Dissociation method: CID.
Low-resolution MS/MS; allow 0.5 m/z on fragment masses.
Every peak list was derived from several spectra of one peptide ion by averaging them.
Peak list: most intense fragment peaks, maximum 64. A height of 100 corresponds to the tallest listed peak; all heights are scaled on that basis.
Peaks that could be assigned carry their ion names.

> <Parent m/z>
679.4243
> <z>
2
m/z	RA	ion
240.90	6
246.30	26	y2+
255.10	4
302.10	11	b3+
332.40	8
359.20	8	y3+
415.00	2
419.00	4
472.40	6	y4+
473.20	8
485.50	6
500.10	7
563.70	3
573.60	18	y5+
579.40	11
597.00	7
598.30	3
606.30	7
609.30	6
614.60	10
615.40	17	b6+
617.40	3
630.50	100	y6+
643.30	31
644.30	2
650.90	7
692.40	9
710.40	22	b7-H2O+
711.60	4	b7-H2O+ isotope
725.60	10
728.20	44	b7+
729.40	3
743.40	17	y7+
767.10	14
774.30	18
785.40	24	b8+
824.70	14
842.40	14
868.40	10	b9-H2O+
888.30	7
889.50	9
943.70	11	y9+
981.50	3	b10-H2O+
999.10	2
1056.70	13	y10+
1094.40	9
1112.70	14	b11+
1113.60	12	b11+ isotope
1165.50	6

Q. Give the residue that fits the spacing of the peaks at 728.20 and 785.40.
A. Difference 57.20, in line with glycine (G) (residue mass 57.02).

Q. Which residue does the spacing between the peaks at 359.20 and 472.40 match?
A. Gap: 113.20 | Match: leucine or isoleucine (L/I) | Residue mass: 113.08

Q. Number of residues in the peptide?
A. It contains 13 residues.

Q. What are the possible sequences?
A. TSILSLLGTLLAR
Match probability: 0.99

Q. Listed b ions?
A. b3, b6, b7, b8 and b11.